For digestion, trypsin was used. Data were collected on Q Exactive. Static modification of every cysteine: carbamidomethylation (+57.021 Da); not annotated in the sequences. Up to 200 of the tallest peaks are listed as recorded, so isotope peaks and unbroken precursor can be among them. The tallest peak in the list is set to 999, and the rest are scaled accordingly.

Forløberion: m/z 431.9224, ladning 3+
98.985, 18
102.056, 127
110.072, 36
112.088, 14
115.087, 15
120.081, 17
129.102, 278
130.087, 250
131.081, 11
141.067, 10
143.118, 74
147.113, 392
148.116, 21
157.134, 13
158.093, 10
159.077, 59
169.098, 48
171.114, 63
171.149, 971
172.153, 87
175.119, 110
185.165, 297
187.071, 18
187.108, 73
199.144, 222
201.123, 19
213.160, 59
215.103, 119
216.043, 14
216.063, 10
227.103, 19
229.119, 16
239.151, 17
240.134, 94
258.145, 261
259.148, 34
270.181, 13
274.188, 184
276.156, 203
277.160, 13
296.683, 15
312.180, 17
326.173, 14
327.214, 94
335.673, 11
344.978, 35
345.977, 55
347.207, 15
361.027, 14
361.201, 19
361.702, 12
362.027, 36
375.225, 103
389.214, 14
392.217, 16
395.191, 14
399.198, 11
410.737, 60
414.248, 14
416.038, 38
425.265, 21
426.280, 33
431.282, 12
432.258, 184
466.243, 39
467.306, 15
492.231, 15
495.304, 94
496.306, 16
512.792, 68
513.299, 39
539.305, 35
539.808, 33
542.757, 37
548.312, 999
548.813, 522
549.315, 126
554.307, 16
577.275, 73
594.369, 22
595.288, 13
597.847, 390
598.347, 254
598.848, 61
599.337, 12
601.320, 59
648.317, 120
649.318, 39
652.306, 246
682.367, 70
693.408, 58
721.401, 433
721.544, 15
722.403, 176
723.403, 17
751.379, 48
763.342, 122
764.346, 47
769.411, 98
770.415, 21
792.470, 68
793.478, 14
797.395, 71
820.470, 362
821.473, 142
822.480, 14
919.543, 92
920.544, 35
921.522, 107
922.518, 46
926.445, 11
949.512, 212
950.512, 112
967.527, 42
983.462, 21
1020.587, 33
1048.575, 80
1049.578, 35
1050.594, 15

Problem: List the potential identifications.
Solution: VVAVRPAPEVEK
ID confidence: very high, 99%

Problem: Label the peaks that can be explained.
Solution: 102.06 = imm(E); 112.09 = imm(R-NH3); 129.10 = y1-H2O; 130.09 = y1-NH3; 143.12 = int(VA-CO); 147.11 = y1; 148.12 = y1 isotope; 169.10 = int(PA); 171.11 = int(VA); 171.15 = a2; 172.15 = a2 isotope; 199.14 = b2; 201.12 = int(EV-CO); 227.10 = int(PE); 229.12 = int(EV); 258.15 = y2-H2O; 259.15 = y2-H2O isotope; 270.18 = b3; 276.16 = y2; 277.16 = y2 isotope; 326.17 = int(PEV); 327.21 = int(AVR); 375.23 = y3; 395.19 = int(PAPE); 426.28 = int(VAVR); 512.79 = y9++; 539.31 = y10-H2O++; 539.81 = y10-H2O++ isotope; 548.31 = y10++; 548.81 = y10++ isotope; 549.32 = y10++ 2nd isotope; 597.85 = y11++; 598.35 = y11++ isotope; 598.85 = y11++ 2nd isotope; 601.32 = y5; 769.41 = y7; 770.42 = y7 isotope; 919.54 = b9; 920.54 = b9 isotope
Further peaks fit a co-eluting peptide: LVTGEDGAELHR (3+), giving 175.12 = y1; 213.16 = b2; 312.18 = y2; 425.27 = y3; 554.31 = y4; 682.37 = y6; 797.40 = y7